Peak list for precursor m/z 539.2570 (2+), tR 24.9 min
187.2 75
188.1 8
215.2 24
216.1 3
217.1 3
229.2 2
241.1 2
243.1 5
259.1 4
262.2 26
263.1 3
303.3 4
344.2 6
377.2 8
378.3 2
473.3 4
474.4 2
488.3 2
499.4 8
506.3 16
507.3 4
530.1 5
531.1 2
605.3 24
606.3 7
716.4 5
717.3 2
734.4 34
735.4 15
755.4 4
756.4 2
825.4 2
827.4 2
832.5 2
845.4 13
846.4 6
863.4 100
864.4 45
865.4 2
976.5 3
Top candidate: TLEEVEDSR
P(correct): 99%
Modifications: none; Theoretical neutral mass: 1076.4986 Da; Precursor error: +0.8 ppm; Matched intensity: 86%; Backbone bonds with an ion: 7 of 8; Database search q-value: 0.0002; Residues whose order the peaks leave open: S8-R9
Annotated peaks: y2 (262.2); y3 (377.2); y4 (506.3); y5 (605.3); y5++ (303.3); y6 (734.4); y7 (863.4); y8 (976.5); b2 (215.2); b3 (344.2); b4 (473.3); y4-H2O (488.3); y6-H2O (716.4); y7-H2O (845.4); a2 (187.2); y3 iso1 (378.3); y4 iso1 (507.3); y5 iso1 (606.3); y6 iso1 (735.4); y7 iso1 (864.4)

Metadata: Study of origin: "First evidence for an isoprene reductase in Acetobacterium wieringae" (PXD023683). Conditions of this sample: organism: enrichment culture (Acetobacterium wieringae and Comamonas sp.); material: cells; medium: H2/bicarbonate minimal medium; treatment: no isoprene; time: 10 days. The proteins were cleaved with trypsin. Spectra were acquired by HCD fragmentation; the instrument was Orbitrap Fusion Lumos. Fragments were measured at unit resolution, so match them within 0.5 m/z.